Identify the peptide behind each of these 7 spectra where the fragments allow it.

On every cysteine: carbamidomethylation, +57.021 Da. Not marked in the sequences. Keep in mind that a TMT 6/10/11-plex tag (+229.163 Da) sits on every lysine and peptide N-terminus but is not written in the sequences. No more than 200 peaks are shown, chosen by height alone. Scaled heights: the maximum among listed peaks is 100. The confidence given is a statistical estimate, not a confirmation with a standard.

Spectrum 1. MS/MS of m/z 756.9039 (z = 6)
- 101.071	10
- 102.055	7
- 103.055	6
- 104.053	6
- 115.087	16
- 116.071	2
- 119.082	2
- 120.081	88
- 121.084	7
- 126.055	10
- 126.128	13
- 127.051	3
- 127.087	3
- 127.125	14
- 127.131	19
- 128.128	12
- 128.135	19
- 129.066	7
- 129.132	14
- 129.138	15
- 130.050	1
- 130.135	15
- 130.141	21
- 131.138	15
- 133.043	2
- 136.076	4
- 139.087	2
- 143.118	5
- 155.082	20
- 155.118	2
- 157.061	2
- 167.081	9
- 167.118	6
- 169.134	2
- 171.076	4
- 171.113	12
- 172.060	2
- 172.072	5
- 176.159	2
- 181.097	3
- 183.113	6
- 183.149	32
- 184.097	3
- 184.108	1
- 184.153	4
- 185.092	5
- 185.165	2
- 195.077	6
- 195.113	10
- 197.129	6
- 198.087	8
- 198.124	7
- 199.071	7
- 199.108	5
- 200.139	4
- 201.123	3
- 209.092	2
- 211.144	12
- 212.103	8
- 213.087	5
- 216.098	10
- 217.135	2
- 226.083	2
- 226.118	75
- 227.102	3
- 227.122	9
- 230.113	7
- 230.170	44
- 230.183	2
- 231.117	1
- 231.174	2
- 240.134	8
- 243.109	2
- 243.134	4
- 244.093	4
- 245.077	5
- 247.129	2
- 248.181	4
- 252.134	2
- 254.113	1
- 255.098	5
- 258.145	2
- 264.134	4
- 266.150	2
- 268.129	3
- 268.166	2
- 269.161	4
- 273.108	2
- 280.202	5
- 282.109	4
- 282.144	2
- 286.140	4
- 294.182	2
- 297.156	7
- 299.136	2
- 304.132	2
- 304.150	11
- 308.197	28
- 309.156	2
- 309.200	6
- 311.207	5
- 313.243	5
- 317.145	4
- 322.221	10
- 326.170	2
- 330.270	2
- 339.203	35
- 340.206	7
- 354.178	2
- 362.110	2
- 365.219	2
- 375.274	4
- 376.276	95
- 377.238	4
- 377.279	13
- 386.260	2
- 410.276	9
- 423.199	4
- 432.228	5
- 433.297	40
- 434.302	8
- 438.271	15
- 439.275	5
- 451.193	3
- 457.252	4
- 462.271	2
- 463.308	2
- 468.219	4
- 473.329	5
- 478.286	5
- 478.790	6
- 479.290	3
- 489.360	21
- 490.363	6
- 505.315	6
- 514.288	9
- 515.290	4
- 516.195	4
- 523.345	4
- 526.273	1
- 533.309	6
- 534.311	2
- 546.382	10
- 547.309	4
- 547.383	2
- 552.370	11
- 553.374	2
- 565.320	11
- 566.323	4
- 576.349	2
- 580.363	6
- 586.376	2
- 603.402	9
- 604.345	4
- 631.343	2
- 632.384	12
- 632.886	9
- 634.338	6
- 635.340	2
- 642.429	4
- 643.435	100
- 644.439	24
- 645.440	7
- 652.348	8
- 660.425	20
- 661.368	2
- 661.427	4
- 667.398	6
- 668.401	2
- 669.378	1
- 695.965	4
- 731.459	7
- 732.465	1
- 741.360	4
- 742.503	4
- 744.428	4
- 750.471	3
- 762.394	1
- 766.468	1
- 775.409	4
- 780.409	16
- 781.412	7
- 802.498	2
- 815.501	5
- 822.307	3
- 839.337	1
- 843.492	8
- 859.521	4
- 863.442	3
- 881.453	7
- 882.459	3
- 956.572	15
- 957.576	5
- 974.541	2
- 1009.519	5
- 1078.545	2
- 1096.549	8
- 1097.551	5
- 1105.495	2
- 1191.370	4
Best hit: no peptide assigned

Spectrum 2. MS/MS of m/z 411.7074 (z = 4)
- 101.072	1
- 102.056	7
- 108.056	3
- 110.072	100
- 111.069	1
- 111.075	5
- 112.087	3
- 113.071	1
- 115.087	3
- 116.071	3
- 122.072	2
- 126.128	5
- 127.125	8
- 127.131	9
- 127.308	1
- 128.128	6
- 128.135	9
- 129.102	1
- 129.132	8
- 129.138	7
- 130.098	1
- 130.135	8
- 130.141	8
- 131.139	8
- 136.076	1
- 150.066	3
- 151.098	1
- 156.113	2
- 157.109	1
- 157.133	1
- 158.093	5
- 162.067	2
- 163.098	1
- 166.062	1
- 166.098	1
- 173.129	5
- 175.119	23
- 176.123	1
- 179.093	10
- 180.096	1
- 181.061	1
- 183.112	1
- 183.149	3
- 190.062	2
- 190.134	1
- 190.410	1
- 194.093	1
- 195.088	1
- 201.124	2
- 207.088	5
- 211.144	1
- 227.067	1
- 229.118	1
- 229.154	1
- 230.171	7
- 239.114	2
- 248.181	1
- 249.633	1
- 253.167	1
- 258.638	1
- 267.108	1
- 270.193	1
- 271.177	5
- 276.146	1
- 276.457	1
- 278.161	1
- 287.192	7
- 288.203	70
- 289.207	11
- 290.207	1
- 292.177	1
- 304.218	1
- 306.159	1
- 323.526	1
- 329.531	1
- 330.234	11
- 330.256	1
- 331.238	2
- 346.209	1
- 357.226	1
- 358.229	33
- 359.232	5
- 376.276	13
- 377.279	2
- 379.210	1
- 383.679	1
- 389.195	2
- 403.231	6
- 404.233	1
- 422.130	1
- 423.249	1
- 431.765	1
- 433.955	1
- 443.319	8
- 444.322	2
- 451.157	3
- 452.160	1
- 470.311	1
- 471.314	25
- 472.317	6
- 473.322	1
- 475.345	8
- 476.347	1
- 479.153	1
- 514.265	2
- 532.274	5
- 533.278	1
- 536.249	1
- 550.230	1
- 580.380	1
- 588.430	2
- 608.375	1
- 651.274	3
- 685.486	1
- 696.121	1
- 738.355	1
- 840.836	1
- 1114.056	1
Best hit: GALHTVS(+79.97)HEDIR (weak) or GALHT(+79.97)VSHEDIR (very weak)
The doubt is over which residue is modified.
Peaks accounted for (best match):
imm(E) 102.06
imm(H) 110.07
imm(H) isotope 111.08
imm(R-NH3) 112.09
reporter ion 126.13
reporter ion 127.13
reporter ion 127.13
reporter ion 128.13
reporter ion 128.14
reporter ion 129.13
reporter ion 129.14
reporter ion 130.14
reporter ion 130.14
reporter ion 131.14
y1-H2O 157.11
y1-NH3 158.09
int TV-CO 173.13
y1 175.12
y1 isotope 176.12
int TV-H2O 183.11
int TV 201.12
int DI 229.12
whole tag 230.17
int HT 239.11
int HE 267.11
y2-H2O 270.19
y2-NH3 271.18
b1 287.19
y2 288.20
y2 isotope 289.21
y2 2nd isotope 290.21
a2 330.23
a2 isotope 331.24
b5-H2O++ 346.21
b2 358.23
b2 isotope 359.23
y3 403.23
y3 isotope 404.23
a3 443.32
a3 isotope 444.32
b3 471.31
b3 isotope 472.32
b3 2nd isotope 473.32
y4-H2O 514.27
y4 532.27
y4 isotope 533.28
a4 580.38
b4 608.38
y6-H3PO4 738.36

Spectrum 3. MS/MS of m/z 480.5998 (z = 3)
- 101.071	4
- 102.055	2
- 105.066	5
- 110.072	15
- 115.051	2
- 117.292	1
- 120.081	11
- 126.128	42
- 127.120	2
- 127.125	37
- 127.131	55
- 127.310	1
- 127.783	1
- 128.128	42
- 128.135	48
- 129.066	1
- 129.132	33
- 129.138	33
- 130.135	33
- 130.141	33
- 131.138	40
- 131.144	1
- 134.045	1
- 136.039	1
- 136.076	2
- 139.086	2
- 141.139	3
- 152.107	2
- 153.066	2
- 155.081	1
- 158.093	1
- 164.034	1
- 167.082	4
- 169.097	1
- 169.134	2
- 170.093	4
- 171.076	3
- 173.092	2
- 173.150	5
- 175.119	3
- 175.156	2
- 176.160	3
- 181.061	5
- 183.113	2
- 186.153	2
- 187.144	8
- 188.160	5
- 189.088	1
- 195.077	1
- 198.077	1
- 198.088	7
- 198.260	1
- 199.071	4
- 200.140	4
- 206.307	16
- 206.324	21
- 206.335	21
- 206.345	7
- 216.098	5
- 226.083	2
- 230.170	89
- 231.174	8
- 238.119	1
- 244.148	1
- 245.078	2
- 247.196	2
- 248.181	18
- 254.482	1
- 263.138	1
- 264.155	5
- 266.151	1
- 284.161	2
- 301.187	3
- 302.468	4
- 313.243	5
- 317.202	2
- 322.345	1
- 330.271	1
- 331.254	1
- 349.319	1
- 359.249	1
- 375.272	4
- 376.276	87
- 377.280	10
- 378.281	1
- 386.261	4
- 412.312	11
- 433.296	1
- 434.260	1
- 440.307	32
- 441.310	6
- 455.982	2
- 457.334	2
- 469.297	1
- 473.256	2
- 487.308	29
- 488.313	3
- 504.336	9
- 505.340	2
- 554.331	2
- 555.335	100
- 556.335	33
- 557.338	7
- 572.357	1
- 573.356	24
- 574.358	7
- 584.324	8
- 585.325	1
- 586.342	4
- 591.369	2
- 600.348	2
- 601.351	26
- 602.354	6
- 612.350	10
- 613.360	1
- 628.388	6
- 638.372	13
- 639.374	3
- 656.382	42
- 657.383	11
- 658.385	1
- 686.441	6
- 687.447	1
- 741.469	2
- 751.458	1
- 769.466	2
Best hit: PLDTIS(+79.97)QK (very strong)
Peaks accounted for:
imm(Q) 101.07
reporter ion 126.13
reporter ion 127.12
reporter ion 127.13
reporter ion 127.13
reporter ion 128.13
reporter ion 128.14
reporter ion 129.13
reporter ion 129.14
reporter ion 130.14
reporter ion 130.14
reporter ion 131.14
reporter ion 131.14
whole tag 230.17
whole tag isotope 231.17
y1-NH3 359.25
y1 376.28
y1 isotope 377.28
y1 2nd isotope 378.28
a2 412.31
b2 440.31
b2 isotope 441.31
y2-NH3 487.31
y2-NH3 isotope 488.31
y2 504.34
y2 isotope 505.34
b3 555.34
b3 isotope 556.34
b3 2nd isotope 557.34
y3-H3PO4 573.36
y3-H3PO4 isotope 574.36
a4 628.39
b4-H2O 638.37
b4-H2O isotope 639.37
b4 656.38
b4 isotope 657.38
b4 2nd isotope 658.39
y4-H3PO4 686.44
y4-H3PO4 isotope 687.45
a5 741.47
b5-H2O 751.46
b5 769.47

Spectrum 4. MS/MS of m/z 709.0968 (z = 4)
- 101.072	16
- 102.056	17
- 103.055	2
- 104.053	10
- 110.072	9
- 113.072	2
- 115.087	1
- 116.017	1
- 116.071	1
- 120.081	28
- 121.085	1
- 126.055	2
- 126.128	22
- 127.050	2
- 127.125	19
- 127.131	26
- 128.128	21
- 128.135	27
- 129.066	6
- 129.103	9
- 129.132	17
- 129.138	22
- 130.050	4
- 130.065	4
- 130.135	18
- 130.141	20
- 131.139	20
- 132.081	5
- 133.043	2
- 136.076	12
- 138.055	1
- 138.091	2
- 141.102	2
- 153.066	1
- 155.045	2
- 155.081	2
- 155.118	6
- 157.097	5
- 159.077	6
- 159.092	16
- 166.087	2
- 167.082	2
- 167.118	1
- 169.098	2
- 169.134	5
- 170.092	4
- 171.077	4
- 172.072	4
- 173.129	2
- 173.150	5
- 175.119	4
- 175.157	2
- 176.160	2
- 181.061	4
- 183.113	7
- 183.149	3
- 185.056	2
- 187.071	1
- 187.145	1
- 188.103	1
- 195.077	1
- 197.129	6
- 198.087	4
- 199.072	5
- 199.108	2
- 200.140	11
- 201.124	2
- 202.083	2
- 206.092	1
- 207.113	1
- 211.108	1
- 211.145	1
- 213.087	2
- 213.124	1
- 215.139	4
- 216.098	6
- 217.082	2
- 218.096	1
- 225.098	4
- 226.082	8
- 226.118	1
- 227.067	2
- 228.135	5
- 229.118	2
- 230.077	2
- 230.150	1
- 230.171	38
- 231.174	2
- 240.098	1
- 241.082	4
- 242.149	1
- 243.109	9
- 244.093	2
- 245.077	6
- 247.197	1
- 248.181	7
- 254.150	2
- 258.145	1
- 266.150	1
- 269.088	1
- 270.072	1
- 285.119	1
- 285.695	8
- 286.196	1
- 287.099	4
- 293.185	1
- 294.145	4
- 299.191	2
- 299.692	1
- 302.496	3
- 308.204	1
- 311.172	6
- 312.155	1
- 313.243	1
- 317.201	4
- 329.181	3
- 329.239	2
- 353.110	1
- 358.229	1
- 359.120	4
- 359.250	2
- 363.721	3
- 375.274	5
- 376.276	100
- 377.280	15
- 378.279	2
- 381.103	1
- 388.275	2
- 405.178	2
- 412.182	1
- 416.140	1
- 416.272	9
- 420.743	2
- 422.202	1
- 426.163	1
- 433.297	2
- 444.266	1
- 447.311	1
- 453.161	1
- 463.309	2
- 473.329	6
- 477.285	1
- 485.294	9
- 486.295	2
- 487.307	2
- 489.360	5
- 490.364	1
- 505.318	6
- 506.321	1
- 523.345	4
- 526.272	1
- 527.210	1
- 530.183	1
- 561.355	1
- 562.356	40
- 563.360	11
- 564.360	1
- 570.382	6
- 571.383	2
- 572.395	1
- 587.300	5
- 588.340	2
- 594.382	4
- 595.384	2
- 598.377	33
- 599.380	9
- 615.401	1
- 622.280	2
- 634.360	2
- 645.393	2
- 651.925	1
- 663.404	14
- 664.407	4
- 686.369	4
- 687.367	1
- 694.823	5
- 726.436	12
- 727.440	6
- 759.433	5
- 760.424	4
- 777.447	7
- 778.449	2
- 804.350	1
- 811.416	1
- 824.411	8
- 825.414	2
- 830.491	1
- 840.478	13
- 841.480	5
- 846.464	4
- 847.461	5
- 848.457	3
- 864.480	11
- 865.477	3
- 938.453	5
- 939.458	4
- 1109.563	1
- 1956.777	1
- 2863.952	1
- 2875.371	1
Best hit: no reliable match

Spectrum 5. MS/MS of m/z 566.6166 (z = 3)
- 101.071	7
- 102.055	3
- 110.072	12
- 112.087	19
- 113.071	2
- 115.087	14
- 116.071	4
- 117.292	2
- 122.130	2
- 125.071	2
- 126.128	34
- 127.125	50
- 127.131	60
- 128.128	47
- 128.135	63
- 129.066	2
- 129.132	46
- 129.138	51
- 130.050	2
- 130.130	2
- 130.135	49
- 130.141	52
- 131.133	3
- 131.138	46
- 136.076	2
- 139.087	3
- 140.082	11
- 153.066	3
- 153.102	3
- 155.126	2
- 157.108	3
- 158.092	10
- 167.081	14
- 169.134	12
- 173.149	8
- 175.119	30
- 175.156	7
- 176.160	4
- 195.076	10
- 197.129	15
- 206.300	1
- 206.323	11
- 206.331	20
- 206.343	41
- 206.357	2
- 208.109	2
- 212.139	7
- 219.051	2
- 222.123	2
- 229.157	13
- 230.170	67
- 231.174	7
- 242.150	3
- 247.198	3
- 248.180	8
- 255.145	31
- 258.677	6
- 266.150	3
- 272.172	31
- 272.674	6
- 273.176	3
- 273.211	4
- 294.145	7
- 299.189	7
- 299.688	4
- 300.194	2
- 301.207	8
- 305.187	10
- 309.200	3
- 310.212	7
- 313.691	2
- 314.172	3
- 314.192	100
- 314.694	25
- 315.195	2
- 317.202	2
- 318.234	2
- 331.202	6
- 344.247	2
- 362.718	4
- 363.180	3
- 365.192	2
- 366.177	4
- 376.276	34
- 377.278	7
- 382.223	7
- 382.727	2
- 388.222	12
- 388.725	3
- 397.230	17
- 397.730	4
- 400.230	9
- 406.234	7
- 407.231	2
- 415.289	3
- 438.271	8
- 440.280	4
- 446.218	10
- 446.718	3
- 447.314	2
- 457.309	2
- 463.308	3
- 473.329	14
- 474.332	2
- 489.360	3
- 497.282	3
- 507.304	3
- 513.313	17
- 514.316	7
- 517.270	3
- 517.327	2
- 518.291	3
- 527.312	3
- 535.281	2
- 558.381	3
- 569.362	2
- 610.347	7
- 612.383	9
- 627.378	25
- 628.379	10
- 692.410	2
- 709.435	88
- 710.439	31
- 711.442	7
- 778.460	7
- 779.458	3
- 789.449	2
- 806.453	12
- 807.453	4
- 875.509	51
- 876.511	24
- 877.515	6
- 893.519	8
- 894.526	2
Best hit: ARST(+79.97)PS(+79.97)PVLQPR (strong) or ARS(+79.97)TPS(+79.97)PVLQPR (very weak)
The doubt is over which residue is modified.
Peaks accounted for (best match):
imm(Q) 101.07
imm(R-NH3) 112.09
reporter ion 126.13
reporter ion 127.13
reporter ion 127.13
reporter ion 128.13
reporter ion 128.14
reporter ion 129.13
reporter ion 129.14
reporter ion 130.13
reporter ion 130.14
reporter ion 130.14
reporter ion 131.13
reporter ion 131.14
y1-H2O 157.11
y1-NH3 158.09
int PV-CO 169.13
y1 175.12
int PV 197.13
b2++ 229.16
whole tag 230.17
whole tag isotope 231.17
int LQ 242.15
y2-NH3 255.15
y2 272.17
y2 isotope 273.18
a1 273.21
b1 301.21
int PVL 310.21
b4-H3PO4++ 314.19
b4-H3PO4++ isotope 314.69
b4-H3PO4++ 2nd isotope 315.20
b5-H3PO4++ 362.72
b4++ 363.18
y3-H2O 382.22
y3 400.23
int PVLQ 438.27
b2-NH3 440.28
b6-H3PO4++ 446.22
b6-H3PO4++ isotope 446.72
b2 457.31
y4 513.31
y4 isotope 514.32
b3-NH3 527.31
y5 612.38
b4-H3PO4 627.38
b4-H3PO4 isotope 628.38
y6-NH3 692.41
y6 709.44
y6 isotope 710.44
y6 2nd isotope 711.44
y7-H3PO4 778.46
y7-H3PO4 isotope 779.46
y8-H3PO4 875.51
y8-H3PO4 isotope 876.51
y8-H3PO4 2nd isotope 877.52

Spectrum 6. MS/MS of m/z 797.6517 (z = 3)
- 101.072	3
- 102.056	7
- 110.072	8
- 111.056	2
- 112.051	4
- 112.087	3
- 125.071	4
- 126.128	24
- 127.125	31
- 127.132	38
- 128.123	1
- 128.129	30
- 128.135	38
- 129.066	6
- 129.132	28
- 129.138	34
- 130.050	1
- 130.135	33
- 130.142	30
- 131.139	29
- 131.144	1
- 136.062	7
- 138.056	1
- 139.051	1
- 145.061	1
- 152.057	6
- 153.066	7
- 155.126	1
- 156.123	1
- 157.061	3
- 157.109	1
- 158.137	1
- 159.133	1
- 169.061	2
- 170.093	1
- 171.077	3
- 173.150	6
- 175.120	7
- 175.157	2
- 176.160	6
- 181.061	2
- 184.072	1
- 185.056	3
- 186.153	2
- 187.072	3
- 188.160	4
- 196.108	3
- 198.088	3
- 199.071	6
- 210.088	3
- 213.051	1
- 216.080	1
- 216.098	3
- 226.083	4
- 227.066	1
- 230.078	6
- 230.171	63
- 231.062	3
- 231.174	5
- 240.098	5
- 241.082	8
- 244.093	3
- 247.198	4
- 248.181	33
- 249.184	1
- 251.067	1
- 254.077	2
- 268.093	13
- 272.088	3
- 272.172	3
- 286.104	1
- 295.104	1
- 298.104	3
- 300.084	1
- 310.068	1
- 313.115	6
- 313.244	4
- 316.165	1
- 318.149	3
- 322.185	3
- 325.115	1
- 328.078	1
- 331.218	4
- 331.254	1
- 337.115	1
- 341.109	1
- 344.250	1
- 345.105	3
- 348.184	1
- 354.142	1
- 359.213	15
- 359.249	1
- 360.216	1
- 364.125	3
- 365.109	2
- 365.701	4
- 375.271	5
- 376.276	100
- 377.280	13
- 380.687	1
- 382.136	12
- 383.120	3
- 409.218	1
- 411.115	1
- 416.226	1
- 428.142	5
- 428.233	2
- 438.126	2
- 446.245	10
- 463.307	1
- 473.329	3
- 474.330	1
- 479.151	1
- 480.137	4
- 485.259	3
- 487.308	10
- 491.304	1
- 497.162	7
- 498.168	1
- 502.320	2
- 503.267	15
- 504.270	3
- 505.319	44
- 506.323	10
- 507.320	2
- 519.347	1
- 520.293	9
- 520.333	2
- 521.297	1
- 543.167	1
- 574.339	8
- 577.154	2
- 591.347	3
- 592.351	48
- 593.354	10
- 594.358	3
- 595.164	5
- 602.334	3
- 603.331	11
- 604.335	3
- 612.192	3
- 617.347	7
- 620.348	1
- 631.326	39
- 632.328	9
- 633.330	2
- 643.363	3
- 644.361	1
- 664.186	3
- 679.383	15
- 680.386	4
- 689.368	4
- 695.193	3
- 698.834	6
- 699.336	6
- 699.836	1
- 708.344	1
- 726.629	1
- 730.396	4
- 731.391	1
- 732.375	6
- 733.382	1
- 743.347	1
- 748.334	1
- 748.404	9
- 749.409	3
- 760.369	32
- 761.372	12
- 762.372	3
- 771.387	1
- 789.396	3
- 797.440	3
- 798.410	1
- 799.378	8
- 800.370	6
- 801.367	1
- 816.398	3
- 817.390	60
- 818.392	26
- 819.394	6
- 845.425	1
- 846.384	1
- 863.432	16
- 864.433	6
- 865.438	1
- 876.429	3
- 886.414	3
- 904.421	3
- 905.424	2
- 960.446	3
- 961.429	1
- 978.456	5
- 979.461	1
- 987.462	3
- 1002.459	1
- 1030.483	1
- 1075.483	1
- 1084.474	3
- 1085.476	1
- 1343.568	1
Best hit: no peptide assigned

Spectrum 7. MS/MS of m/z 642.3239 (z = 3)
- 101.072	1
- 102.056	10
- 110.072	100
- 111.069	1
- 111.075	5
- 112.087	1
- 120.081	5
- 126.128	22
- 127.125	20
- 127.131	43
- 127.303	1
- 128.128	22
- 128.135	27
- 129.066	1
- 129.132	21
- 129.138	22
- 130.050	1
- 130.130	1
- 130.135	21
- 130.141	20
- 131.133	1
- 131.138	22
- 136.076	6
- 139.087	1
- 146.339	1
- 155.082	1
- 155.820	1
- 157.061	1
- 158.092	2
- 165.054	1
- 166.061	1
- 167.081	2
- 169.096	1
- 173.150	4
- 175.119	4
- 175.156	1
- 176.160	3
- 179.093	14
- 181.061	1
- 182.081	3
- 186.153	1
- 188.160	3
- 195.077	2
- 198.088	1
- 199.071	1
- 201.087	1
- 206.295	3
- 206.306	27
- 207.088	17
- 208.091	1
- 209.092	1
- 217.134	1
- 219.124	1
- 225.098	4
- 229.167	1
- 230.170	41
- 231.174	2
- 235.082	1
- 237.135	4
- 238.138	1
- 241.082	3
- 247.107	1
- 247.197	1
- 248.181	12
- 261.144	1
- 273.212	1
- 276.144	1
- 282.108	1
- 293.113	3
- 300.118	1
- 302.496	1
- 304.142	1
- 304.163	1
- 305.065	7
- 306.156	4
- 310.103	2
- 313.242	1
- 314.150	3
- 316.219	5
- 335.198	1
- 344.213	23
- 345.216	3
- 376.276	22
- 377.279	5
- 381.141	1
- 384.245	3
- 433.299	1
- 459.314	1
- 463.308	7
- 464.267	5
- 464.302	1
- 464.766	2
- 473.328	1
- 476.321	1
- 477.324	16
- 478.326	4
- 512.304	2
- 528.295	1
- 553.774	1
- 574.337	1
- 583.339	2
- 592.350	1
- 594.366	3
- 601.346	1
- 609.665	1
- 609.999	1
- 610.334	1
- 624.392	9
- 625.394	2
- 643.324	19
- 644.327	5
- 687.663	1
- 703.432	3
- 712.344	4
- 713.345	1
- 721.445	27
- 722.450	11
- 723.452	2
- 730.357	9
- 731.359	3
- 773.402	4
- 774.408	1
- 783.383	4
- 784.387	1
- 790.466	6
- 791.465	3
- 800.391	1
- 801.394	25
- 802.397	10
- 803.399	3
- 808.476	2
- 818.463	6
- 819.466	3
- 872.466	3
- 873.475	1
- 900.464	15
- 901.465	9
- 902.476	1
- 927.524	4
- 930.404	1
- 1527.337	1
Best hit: NPSDSAVHS(+79.97)PFTK (very strong)
Peaks accounted for:
imm(H) 110.07
imm(H) isotope 111.08
imm(F) 120.08
reporter ion 126.13
reporter ion 127.13
reporter ion 127.13
reporter ion 128.13
reporter ion 128.14
reporter ion 129.13
reporter ion 129.14
reporter ion 130.13
reporter ion 130.14
reporter ion 130.14
reporter ion 131.13
reporter ion 131.14
whole tag 230.17
whole tag isotope 231.17
int VH 237.14
int VH isotope 238.14
int PSD-H2O 282.11
int PSD 300.12
int HS(+79.97) 305.07
a1 316.22
b1 344.21
b1 isotope 345.22
y1 376.28
y1 isotope 377.28
y2-H2O 459.31
y6-H3PO4++ 464.27
y6-H3PO4++ isotope 464.77
y2 477.32
y2 isotope 478.33
b3 528.30
b9-H3PO4++ 553.77
p-H3PO4+++ 609.67
p-H3PO4+++ isotope 610.00
p-H3PO4+++ 2nd isotope 610.33
y3 624.39
y3 isotope 625.39
y4-H2O 703.43
b5-H2O 712.34
b5-H2O isotope 713.35
y4 721.45
y4 isotope 722.45
y4 2nd isotope 723.45
b5 730.36
b5 isotope 731.36
a6 773.40
a6 isotope 774.41
b6-H2O 783.38
b6-H2O isotope 784.39
y5-H3PO4 790.47
y5-H3PO4 isotope 791.47
b6 801.39
b6 isotope 802.40
b6 2nd isotope 803.40
a7 872.47
a7 isotope 873.48
b7 900.46
b7 isotope 901.47
b7 2nd isotope 902.48
y6-H3PO4 927.52

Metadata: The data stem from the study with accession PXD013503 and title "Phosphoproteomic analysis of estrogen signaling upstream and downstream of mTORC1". The material is from Homo sapiens. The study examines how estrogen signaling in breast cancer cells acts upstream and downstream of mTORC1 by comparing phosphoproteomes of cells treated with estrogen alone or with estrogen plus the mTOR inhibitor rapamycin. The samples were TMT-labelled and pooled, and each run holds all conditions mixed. Cells digested with trypsin, TMT-labelled, phosphopeptide-enriched and fractionated; LC-MS/MS on a Q Exactive. Run on Q Exactive.